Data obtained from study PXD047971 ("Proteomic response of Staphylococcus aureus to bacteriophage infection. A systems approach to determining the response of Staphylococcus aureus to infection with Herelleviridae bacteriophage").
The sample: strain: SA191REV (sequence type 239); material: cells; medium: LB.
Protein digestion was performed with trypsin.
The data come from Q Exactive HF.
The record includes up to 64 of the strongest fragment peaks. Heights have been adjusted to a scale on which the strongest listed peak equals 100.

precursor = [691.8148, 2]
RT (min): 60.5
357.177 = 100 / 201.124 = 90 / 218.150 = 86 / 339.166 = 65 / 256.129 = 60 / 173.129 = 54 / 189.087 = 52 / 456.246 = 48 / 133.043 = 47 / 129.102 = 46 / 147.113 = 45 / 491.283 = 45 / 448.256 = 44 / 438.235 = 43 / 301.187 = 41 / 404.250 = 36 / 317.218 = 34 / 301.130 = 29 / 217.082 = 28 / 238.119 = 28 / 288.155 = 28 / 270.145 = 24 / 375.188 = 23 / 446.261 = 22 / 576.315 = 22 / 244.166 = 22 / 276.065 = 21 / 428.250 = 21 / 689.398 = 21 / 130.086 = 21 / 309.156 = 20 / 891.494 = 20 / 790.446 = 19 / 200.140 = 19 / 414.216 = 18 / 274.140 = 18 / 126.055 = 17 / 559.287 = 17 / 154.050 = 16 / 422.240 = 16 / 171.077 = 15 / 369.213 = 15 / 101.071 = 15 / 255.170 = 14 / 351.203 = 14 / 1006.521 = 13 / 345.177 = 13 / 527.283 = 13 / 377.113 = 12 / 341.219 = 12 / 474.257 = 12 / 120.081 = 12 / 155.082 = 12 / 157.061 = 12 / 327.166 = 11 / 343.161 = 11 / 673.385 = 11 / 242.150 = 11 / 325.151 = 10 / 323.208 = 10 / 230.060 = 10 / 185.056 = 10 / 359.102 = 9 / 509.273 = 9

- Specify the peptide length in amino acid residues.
  Number of residues: 12.

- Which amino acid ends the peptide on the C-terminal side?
  Lysine (K)

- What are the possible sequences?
  SEC(+57.02)DTTIQFGPK
How sure: high

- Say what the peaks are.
  147.113 y1 +K, 244.166 y2 +P, 301.187 y3 +G, 448.256 y4 +F, 576.315 y5 +Q, 689.398 y6 +I, 790.446 y7 +T, 891.494 y8 +T, 1006.521 y9 +D, 217.082 b2 +SE, 377.113 b3 +C(+57.02), 129.102 y1-H2O, 130.086 y1-NH3, 559.287 y5-NH3, 359.102 b3-H2O, 189.087 a2, 101.071 immonium Q, 120.081 immonium F, 133.043 immonium C(cam)

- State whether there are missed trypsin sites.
  Missed cleavages: none.

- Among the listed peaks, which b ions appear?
  b2 and b3.

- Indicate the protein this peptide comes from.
  GMP reductase (guaC, P60562), residues 22 to 33.